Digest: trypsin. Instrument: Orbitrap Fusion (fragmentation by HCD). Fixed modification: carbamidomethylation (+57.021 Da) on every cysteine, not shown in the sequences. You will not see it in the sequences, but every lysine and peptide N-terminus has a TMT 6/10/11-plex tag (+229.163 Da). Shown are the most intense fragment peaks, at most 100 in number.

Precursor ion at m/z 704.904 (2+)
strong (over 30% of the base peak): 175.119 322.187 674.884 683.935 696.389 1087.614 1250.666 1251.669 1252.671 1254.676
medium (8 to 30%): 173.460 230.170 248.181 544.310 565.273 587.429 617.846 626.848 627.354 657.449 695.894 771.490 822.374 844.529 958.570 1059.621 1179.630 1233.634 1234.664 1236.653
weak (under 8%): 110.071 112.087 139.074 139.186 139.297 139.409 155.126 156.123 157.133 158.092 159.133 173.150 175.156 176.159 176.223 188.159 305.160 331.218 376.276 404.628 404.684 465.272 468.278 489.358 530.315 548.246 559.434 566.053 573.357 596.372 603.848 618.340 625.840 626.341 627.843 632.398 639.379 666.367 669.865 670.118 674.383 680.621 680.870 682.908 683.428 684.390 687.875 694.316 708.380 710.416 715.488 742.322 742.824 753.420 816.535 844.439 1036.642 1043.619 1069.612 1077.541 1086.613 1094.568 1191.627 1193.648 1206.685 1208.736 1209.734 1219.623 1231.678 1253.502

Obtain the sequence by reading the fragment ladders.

The precursor, m/z 704.904 with charge state 2+, has neutral mass 1407.793 Da.

y series from the C-terminal end, starting value H2O + H+ (19.018):
y1 175.119: +156.101 = R
y2 322.187: +147.068 = F
y4 565.273: +243.086 = a gap that could be D + Q, or E + N, or G + W
y5 694.316: +129.043 = E
y6 822.374: +128.058 = Q
Last y ion to MH+: 586.43 = K(+229.16) with the terminal +229.16

Series: b; read from: N-terminus; start: a proton (1.007):
b1 587.429: +586.422 = K(+229.16) with the terminal +229.16
b2 715.488: +128.059 = Q
b3 844.529: +129.041 = E
b4 958.570: +114.041 = N
b5 1087.614: +129.044 = E
Whole peptide (MH+, less water) minus the last b ion: 303.18 = a gap that could be F + R

The matching peptide is KQENEFR; 1407.788 Da is its calculated mass.

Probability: 0.99
Peak identities: prec-NH3++ at 696.39 | y2 at 322.19 | b5 at 1087.61 | y1 at 175.12 | tag ion at 230.17 | prec-H2O++ at 695.89 | y4 at 565.27 | b3 at 844.53 | a5 at 1059.62 | b6++ at 617.85 | y6 at 822.37 | b1 at 587.43 | b5++ at 544.31 | b4 at 958.57 | a3 at 816.54 | b2 at 715.49 | y4-NH3 at 548.25 | y2-NH3 at 305.16 | immonium R-NH3 at 112.09 | a1 at 559.43 | y5 at 694.32 | b5-H2O at 1069.61 | y1-NH3 at 158.09